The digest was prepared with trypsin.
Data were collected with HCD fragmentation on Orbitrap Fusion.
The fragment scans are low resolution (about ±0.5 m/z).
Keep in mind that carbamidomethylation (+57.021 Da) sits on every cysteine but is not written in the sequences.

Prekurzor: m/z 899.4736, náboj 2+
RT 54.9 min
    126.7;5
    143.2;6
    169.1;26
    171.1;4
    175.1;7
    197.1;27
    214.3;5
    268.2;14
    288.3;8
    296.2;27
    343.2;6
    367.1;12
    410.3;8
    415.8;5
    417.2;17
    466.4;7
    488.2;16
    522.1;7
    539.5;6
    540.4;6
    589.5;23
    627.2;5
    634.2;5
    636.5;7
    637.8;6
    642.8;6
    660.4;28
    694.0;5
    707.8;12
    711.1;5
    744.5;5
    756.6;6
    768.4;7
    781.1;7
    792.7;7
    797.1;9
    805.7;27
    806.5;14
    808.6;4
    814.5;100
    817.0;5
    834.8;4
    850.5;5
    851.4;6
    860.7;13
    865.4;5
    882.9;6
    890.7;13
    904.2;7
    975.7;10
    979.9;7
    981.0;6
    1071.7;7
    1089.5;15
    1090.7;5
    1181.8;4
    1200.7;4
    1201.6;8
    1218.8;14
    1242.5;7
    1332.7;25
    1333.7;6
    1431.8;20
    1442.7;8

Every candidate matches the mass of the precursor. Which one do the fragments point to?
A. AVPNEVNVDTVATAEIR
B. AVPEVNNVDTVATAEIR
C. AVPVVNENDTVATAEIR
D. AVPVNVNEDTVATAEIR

C: AVPVVNENDTVATAEIR. How many b and y ions match? 11 for A, 11 for B, 17 for C and 15 for D.

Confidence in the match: confident, 99%
Ions assigned:
ion	m/z
y15++	814.5
y6+	660.4
y15-H2O++ or b8-H2O+	805.7
y12+	1332.7
y5+	589.5
y13+	1431.8
y3+	417.2
y4+	488.2
y10+	1089.5
b3+	268.2
y11+	1218.8
y8+	860.7
parent-H2O++	890.7
b4+	367.1
y9+	975.7
y2+	288.3
y11-NH3+	1201.6
y10-H2O+	1071.7
b5+	466.4
y1+	175.1
a2+	143.2
y12+ M+1	1333.7
y10+ M+1	1090.7
b2+	171.1
y11-H2O+	1200.7